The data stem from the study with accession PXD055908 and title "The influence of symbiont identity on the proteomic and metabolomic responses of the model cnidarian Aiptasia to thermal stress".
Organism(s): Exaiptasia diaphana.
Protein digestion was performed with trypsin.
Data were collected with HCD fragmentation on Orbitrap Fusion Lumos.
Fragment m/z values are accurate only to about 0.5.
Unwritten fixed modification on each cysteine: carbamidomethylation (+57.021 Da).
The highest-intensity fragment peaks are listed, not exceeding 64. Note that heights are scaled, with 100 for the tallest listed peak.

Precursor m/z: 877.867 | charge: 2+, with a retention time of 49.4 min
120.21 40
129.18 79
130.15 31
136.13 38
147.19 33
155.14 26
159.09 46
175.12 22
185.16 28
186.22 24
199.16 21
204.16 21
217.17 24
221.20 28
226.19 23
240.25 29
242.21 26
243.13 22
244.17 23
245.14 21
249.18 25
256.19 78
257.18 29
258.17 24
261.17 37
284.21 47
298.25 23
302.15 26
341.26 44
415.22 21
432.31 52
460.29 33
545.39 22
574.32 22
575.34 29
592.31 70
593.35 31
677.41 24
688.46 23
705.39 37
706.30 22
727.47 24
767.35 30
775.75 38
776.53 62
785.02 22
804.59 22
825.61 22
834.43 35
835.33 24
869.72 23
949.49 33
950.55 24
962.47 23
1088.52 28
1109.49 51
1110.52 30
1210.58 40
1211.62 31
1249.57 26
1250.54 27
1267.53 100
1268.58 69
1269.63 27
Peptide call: FGPWGTCDELCGNGGK (confident)
Mods: only the fixed ones
Formula: C74H107N21O25S2
Cleavages seen: 14 of 15
Protein's organism: Exaiptasia diaphana
Observed mass: 1753.719 Da
Order not fixed by the main ion series: G12-N13
Annotated peaks: y12+ = 1267.53, y1-H2O+ = 129.18, y6+ = 592.31, y12+ 13C = 1268.58, y5+ = 432.31, y10+ = 1109.49, b3-H2O+ = 284.21, imm W = 159.09, y11+ = 1210.58, y14++ = 775.75, y3+ = 261.17, y7+ = 705.39, y8+ = 834.43, y9+ = 949.49, y1+ = 147.19, a4+ = 460.29, y11+ 13C = 1211.62, y6+ 13C = 593.35, y10+ 13C = 1110.52, y6-NH3+ = 575.34, y12-NH3+ = 1250.54, b3+ = 302.15, y12-H2O+ = 1249.57, y13++ = 727.47, y9+ 13C = 950.55, y8+ 13C = 835.33, y3-NH3+ = 244.17, y7-NH3+ = 688.46, y15++ = 804.59, y6-H2O+ = 574.32, b5+ = 545.39, y5-NH3+ = 415.22, y2+ = 204.16